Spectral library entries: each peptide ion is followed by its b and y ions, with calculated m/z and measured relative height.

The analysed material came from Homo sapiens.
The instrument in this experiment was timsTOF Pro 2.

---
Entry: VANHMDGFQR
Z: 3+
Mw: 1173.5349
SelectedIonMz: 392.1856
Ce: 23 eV
peaks:
  - mz: 502.722
    I: 1.000
    ion: "y8^2+"
  - mz: 538.241
    I: 0.965
    ion: "y9^2+"
  - mz: 753.335
    I: 0.788
    ion: "y6"
  - mz: 622.294
    I: 0.718
    ion: "y5"
  - mz: 445.701
    I: 0.688
    ion: "y7^2+"
  - mz: 507.267
    I: 0.676
    ion: "y4"
  - mz: 422.215
    I: 0.512
    ion: "b4"
  - mz: 303.178
    I: 0.335
    ion: "y2"
  - mz: 890.394
    I: 0.318
    ion: "y7"
  - mz: 553.255
    I: 0.312
    ion: "b5"
  - mz: 450.246
    I: 0.288
    ion: "y3"
  - mz: 1004.437
    I: 0.282
    ion: "y8"
  - mz: 725.304
    I: 0.071
    ion: "b7"
  - mz: 872.372
    I: 0.071
    ion: "b8"
  - mz: 668.282
    I: 0.059
    ion: "b6"

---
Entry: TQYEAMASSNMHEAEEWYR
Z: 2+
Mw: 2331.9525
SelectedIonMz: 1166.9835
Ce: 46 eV
peaks:
  - mz: 982.427
    I: 1.000
    ion: "y7"
  - mz: 593.257
    I: 0.769
    ion: "b5"
  - mz: 724.297
    I: 0.760
    ion: "b6"
  - mz: 1609.670
    I: 0.567
    ion: "y13"
  - mz: 795.334
    I: 0.558
    ion: "b7"
  - mz: 338.182
    I: 0.548
    ion: "y2"
  - mz: 882.366
    I: 0.548
    ion: "b8"
  - mz: 1214.482
    I: 0.529
    ion: "b11"
  - mz: 853.384
    I: 0.519
    ion: "y6"
  - mz: 1480.583
    I: 0.510
    ion: "b13"
  - mz: 653.304
    I: 0.481
    ion: "y4"
  - mz: 393.177
    I: 0.442
    ion: "b3"
  - mz: 522.219
    I: 0.442
    ion: "b4"
  - mz: 524.262
    I: 0.365
    ion: "y3"
  - mz: 1351.541
    I: 0.365
    ion: "b12"
  - mz: 1083.441
    I: 0.308
    ion: "b10"
  - mz: 782.347
    I: 0.289
    ion: "y5"
  - mz: 969.398
    I: 0.279
    ion: "b9"
  - mz: 1538.633
    I: 0.279
    ion: "y12"
  - mz: 1250.526
    I: 0.231
    ion: "y9"
  - mz: 1119.485
    I: 0.212
    ion: "y8"
  - mz: 1364.569
    I: 0.212
    ion: "y10"
  - mz: 1451.601
    I: 0.202
    ion: "y11"

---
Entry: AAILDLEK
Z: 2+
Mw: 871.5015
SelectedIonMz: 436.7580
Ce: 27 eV
peaks:
  - mz: 617.350
    I: 1.000
    ion: "y5"
  - mz: 730.435
    I: 0.790
    ion: "y6"
  - mz: 504.266
    I: 0.490
    ion: "y4"
  - mz: 256.166
    I: 0.173
    ion: "b3"
  - mz: 801.472
    I: 0.158
    ion: "y7"
  - mz: 389.239
    I: 0.146
    ion: "y3"
  - mz: 276.155
    I: 0.133
    ion: "y2"
  - mz: 369.250
    I: 0.111
    ion: "b4"
  - mz: 484.277
    I: 0.103
    ion: "b5"

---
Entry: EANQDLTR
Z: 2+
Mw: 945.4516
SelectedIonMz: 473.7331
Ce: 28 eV
peaks:
  - mz: 632.336
    I: 1.000
    ion: "y5"
  - mz: 504.278
    I: 0.937
    ion: "y4"
  - mz: 276.167
    I: 0.886
    ion: "y2"
  - mz: 389.251
    I: 0.633
    ion: "y3"
  - mz: 817.416
    I: 0.607
    ion: "y7"
  - mz: 746.379
    I: 0.595
    ion: "y6"
  - mz: 558.215
    I: 0.583
    ion: "b5"
  - mz: 772.347
    I: 0.519
    ion: "b7"
  - mz: 671.299
    I: 0.430
    ion: "b6"